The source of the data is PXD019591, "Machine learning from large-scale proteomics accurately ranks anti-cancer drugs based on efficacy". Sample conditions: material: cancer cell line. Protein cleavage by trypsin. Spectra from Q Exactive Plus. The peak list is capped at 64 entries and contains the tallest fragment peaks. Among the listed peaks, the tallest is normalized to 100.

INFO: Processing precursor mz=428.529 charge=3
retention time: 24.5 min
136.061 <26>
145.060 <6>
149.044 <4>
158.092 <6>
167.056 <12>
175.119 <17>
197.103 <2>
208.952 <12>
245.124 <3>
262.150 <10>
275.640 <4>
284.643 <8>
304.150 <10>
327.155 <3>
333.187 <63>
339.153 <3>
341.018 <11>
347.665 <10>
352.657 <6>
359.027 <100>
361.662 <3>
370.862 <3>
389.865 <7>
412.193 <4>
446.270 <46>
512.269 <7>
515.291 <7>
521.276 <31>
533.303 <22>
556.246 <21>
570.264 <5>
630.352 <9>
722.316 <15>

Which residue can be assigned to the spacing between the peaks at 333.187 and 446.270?
A difference of 113.083 is observed; it matches leucine or isoleucine (L/I), residue mass 113.084.

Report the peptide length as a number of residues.
Its length is 12 residues.

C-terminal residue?
The residue is arginine (R).

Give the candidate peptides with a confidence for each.
* GSGRES(+79.97)PSLASR (firm)

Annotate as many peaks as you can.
[(175.119, "y1"), (262.150, "y2"), (333.187, "y3"), (446.270, "y4"), (533.303, "y5"), (630.352, "y6"), (570.264, "y10++"), (145.060, "b2"), (158.092, "y1-NH3"), (245.124, "y2-NH3"), (515.291, "y5-H2O"), (521.276, "y10-H3PO4++"), (556.246, "b6-H3PO4"), (327.155, "b7-H3PO4++")]

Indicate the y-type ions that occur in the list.
y1, y2, y3, y4, y5, y6 and y10.

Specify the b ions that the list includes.
b2.

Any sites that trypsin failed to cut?
1 in total, after R4.

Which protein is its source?
Ataxin-2-like protein (ATXN2L, Q8WWM7), residues 334 to 345.